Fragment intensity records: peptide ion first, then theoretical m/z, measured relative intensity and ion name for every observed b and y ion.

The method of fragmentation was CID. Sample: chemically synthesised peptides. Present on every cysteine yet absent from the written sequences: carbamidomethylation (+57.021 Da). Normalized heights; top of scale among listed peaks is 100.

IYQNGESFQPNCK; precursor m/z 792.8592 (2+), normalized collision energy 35
1438.6056:2 [b12+], 1308.5637:3 [y11+], 1278.5750:2 [b11+], 1180.5051:16 [y10+], 1164.5320:1 [b10+],
1067.4792:45 [b9+], 1066.4623:12 [y9+], 1009.4407:5 [y8+], 939.4207:7 [b8+], 880.3982:22 [y7+],
736.3171:7 [y12++], 705.3203:6 [b6+], 654.7855:23 [y11++], 646.2977:21 [y5+], 576.2776:1 [b5+],
519.2562:20 [b4+], 518.2391:100 [y4+], 421.1864:2 [y3+], 405.2133:4 [b3+], 307.1435:5 [y2+],
277.1547:2 [b2+]

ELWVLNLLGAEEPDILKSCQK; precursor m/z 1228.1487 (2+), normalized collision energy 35
1928.0157:7 [y17+], 1814.9316:16 [y16+], 1700.8888:15 [y15+], 1692.8843:6 [b15+], 1587.8047:43 [y14+],
1579.8003:4 [b14+], 1474.7206:100 [y13+], 1417.6991:23 [y12+], 1367.7206:9 [b12+], 1346.6620:35 [y11+],
1238.6780:5 [b11+], 1217.6195:17 [y10+], 1163.6274:9 [y20++], 1155.0959:6 [b20++], 1109.6354:13 [b10+],
1107.0853:29 [y19++], 1088.5769:77 [y9+], 1038.5983:6 [b9+], 1014.0457:6 [y18++], 991.5241:4 [y8+],
981.5768:15 [b8+], 967.5353:1 [b17++], 964.5115:37 [y17++], 907.9695:7 [y16++], 876.4971:35 [y7+],
868.4927:18 [b7+], 850.9480:29 [y15++], 794.4060:2 [y14++], 763.4131:18 [y6+], 755.4086:6 [b6+],
737.8640:10 [y13++], 650.3290:13 [y5+], 641.3657:5 [b5+], 609.3134:4 [y10++], 528.2817:5 [b4+],
522.2341:20 [y4+], 435.2020:4 [y3+], 429.2133:5 [b3+]

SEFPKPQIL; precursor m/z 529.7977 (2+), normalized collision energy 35
927.4935:22 [b8+], 842.5134:41 [y7+], 814.4094:26 [b7+], 695.4450:100 [y6+], 598.3923:5 [y5+],
589.2980:4 [b5+], 486.2816:1 [y8++], 470.2973:7 [y4+], 464.2504:78 [b8++], 461.2031:7 [b4+],
421.7604:75 [y7++], 407.7083:5 [b7++], 373.2445:4 [y3+], 364.1503:47 [b3+], 348.2262:2 [y6++],
245.1860:8 [y2+], 217.0819:41 [b2+]

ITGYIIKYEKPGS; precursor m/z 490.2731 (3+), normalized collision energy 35
808.4199:1 [y7+], 680.3250:5 [y6+], 678.3639:100 [y12++], 661.3920:1 [b6+], 627.8401:92 [y11++],
599.3293:2 [y10++], 548.3079:1 [b5+], 517.7977:6 [y9++], 461.2556:3 [y8++], 404.7136:2 [y7++],
340.6661:2 [y6++], 260.1241:1 [y3+], 215.1390:10 [b2+]

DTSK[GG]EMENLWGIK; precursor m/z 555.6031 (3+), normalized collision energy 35
935.3775:2 [b7+], 859.4672:7 [y7+], 806.3349:3 [b6+], 775.3876:5 [y12++], 759.8483:12 [b12++],
730.4246:13 [y6+], 724.8638:100 [y11++], 703.3063:9 [b11++], 681.3477:14 [y10++], 675.2944:13 [b5+],
616.3817:7 [y5+], 581.7559:8 [b9++], 560.2788:1 [y9++], 546.2518:22 [b4+], 525.2139:6 [b8++],
503.2976:22 [y4+], 495.7575:8 [y8++], 468.1924:6 [b7++], 430.2372:3 [y7++], 403.6711:2 [b6++],
365.7159:4 [y6++], 338.1508:2 [b5++], 317.2183:8 [y3+], 304.1139:2 [b3+], 260.1969:2 [y2+],
217.0819:9 [b2+], 159.1128:1 [y3++]

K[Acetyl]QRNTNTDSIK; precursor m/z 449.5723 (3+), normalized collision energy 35
1087.5127:2 [b9+], 892.4371:2 [y8+], 784.4060:4 [b6+], 778.3941:8 [y7+], 677.3464:56 [y6+],
670.3631:11 [b5+], 600.8020:10 [b10++], 588.8020:37 [y10++], 569.3154:42 [b4+], 563.3035:100 [y5+],
544.2599:18 [b9++], 524.7727:62 [y9++], 500.7440:46 [b8++], 462.2558:32 [y4+], 455.2725:5 [b3+],
392.7067:67 [b6++], 389.7007:14 [y7++], 347.2289:59 [y3+], 339.1768:4 [y6++], 335.6852:62 [b5++],
299.1714:32 [b2+], 285.1613:35 [b4++], 282.1554:9 [y5++], 260.1969:3 [y2+], 228.1399:9 [b3++],
147.1128:15 [y1+]

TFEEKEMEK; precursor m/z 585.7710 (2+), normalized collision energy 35
1069.4871:2 [y8+], 1024.4292:23 [b8+], 922.4186:100 [y7+], 895.3866:9 [b7+], 793.3760:46 [y6+],
764.3461:14 [b6+], 664.3334:26 [y5+], 635.3035:3 [b5+], 536.2385:19 [y4+], 535.2471:37 [y8++],
512.7183:1 [b8++], 507.2086:9 [b4+], 461.7130:15 [y7++], 407.1959:17 [y3+], 378.1660:9 [b3+],
332.6703:1 [y5++], 276.1554:4 [y2+], 249.1234:23 [b2+]

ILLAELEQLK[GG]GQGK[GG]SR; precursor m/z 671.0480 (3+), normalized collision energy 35
1265.7463:1 [b10+], 1023.6085:6 [b9+], 949.5264:12 [y15++], 919.0125:4 [b15++], 910.5244:5 [b8+],
892.9843:100 [y14++], 875.4965:7 [b14++], 836.4423:63 [y13++], 800.9237:36 [y12++], 782.4658:7 [b7+],
746.3904:22 [y6+], 736.4024:15 [y11++], 725.9169:7 [b12++], 689.3689:4 [y5+], 679.8604:6 [y10++],
661.8876:44 [b11++], 653.4232:90 [b6+], 633.3768:30 [b10++], 615.3391:24 [y9++], 561.3104:14 [y4+],
551.3098:7 [y8++], 540.3392:25 [b5+], 504.2889:3 [y3+], 494.7678:11 [y7++], 411.2966:5 [b4+],
373.6988:4 [y6++], 340.2595:6 [b3+], 262.1510:3 [y2+], 252.6481:2 [y3++], 227.1754:11 [b2+]

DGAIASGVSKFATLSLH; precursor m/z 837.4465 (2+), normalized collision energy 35
1518.8163:47 [b16+], 1501.8373:14 [y15+], 1430.8002:3 [y14+], 1405.7322:15 [b15+], 1318.7002:44 [b14+],
1317.7162:42 [y13+], 1246.6790:52 [y12+], 1205.6161:11 [b13+], 1159.6470:41 [y11+], 1104.5684:30 [b12+],
1102.6255:16 [y10+], 1033.5312:19 [b11+], 1003.5571:68 [y9+], 916.5251:21 [y8+], 886.4629:9 [b10+],
788.4301:41 [y7+], 779.9330:100 [y16++], 758.3679:12 [b9+], 751.4223:9 [y15++], 715.9037:19 [y14++],
703.3698:9 [b15++], 671.3359:21 [b8+], 659.3617:43 [y13++], 641.3617:21 [y6+], 623.8431:16 [y12++],
603.3117:5 [b13++], 580.3271:6 [y11++], 572.2675:7 [b7+], 570.3246:29 [y5+], 552.7878:2 [b12++],
551.8164:4 [y10++], 517.2693:3 [b11++], 515.2460:5 [b6+], 502.2822:1 [y9++], 469.2769:14 [y4+],
458.7662:2 [y8++], 443.7351:2 [b10++], 428.2140:7 [b5+], 357.1768:10 [b4+], 356.1928:25 [y3+],
269.1608:9 [y2+], 244.0928:8 [b3+]